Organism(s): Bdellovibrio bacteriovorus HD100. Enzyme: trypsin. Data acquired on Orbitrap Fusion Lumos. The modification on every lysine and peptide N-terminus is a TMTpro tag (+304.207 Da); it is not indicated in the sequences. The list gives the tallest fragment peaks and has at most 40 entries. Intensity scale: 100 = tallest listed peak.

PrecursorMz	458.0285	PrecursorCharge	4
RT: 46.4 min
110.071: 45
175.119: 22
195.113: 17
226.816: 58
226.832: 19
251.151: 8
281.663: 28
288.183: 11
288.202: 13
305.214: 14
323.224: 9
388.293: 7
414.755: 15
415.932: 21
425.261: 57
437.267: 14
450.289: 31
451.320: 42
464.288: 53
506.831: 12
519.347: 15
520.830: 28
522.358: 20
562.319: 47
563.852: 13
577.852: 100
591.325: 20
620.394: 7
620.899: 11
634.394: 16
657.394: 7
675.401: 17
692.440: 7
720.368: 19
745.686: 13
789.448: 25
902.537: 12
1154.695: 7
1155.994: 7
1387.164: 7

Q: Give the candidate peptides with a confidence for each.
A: NRVPGVINIHHLR (99%)

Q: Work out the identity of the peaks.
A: imm. H at 110.07, y1+ at 175.12, internal IH at 251.15, y4++ at 281.66, b2++ at 288.18, y2+ at 288.20, whole tag at 305.21, b5++ at 414.76, y3+ at 425.26, b6++ at 464.29, b7++ at 520.83, y4+ at 562.32, b8++ at 577.85, b9++ at 634.39, b3-NH3+ at 657.39, y5+ at 675.40, y6+ at 789.45, y7+ at 902.54, b8+ at 1154.70

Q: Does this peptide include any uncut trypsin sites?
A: 1 altogether: after R2.

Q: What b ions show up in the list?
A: b2, b5, b6, b7, b8 and b9.

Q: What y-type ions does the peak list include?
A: y1, y2, y3, y4, y5, y6 and y7.